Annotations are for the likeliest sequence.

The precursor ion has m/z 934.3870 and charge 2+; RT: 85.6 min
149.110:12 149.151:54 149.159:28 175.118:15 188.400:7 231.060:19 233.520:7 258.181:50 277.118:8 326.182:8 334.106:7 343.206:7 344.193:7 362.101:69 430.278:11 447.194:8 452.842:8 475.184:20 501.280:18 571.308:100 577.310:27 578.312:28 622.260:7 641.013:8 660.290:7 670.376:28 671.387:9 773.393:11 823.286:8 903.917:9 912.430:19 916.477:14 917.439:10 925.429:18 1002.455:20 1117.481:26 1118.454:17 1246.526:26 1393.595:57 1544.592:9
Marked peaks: [(258.18, "y_2 +PK(+14.02)"), (571.31, "y_5 +PSE"), (670.38, "y_6 +V"), (1002.46, "y_9 +C(+57.02)GD"), (1117.48, "y_10 +D"), (1246.53, "y_11 +E"), (1393.60, "y_12 +F"), (231.06, "b_2 +DD"), (362.10, "b_3 +M"), (475.18, "b_4 +I"), (334.11, "a_3"), (277.12, "internal-FE")]
Possible identities:
1) DDMIFEDC(+57.02)GDVPSEPK(+14.02) (prob. 35%)
2) DDMIFEDC(+57.02)GDVPSE(+14.02)PK (prob. 5%)
3) another sequence or form (prob. 60%)
These differ only in where the modification sits.
Measured neutral mass: 1866.759 Da

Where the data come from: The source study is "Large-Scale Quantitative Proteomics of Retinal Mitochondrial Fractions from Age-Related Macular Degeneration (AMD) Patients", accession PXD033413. Sample organism: Homo sapiens. Sample details: material: retinal pigment epithelium, organelle-enriched fraction; clinical group: early AMD (Minnesota Grading System stage 2). Cleavage enzyme: trypsin. Instrument for these spectra: Orbitrap Fusion Lumos.